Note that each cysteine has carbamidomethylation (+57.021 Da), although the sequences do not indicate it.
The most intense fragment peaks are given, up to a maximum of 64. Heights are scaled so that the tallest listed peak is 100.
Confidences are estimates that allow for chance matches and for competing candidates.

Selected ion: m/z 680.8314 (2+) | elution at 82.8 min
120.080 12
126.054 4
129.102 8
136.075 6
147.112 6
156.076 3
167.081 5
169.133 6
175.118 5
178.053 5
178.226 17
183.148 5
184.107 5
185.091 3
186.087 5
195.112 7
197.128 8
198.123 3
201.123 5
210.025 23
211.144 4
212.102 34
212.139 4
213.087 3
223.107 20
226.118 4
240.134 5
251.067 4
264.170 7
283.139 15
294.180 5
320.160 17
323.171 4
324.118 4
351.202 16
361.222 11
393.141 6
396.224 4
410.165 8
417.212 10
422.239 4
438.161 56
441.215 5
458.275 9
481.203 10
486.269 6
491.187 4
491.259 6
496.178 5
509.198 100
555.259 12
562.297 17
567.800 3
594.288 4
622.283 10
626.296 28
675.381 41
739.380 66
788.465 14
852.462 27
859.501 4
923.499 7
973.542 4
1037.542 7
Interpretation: (pyro)-QDPNAILANM(ox)FK
Confidence: 99%
Alternative assignments: none close
PTMs: cyclisation to pyroglutamate on the N-terminus and oxidation on M10
Molecular formula: C60H93N15O19S
Calculated mass: 1359.6493 Da
Error: -0.8 ppm
Share of listed intensity explained: 70%
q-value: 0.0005
Precursor neutral mass: 1359.648 Da
Interpreted peaks:
- b5+, 509.198
- y6+, 739.380
- b4+, 438.161
- y6-CH4SO+, 675.381
- internal PN, 212.102
- y5+, 626.296
- y7+, 852.462
- y5-CH4SO+, 562.297
- internal PNA, 283.139
- y7-CH4SO+, 788.465
- y4+, 555.259
- imm. F, 120.080
- b6+, 622.283
- a5+, 481.203
- a4+, 410.165
- y1-H2O+, 129.102
- y8+, 923.499
- y9+, 1037.542
- y4-CH4SO+, 491.259
- y1+, 147.112
- y3+, 441.215
- internal NA, 186.087
- y2+, 294.180
- internal PN-CO, 184.107
- a6+, 594.288
- b3+, 324.118
- y9-CH4SO+, 973.542
- b5-H2O+, 491.187
- y8-CH4SO+, 859.501
- internal PNAI, 396.224
- internal DP, 213.087
- y10++, 567.800
- internal DP-CO, 185.091

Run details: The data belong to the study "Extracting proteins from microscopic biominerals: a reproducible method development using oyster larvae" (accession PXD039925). Organism of origin: Magallana hongkongensis. Method development for extracting proteins from microscopic biominerals, using the larval shells of the Hong Kong oyster. Shell proteins were extracted and analysed by bottom-up proteomics to establish a reproducible workflow. The sample: material: larval shell; time: larva. Digestion protease: trypsin. Spectra were recorded on Orbitrap Fusion Lumos using HCD fragmentation.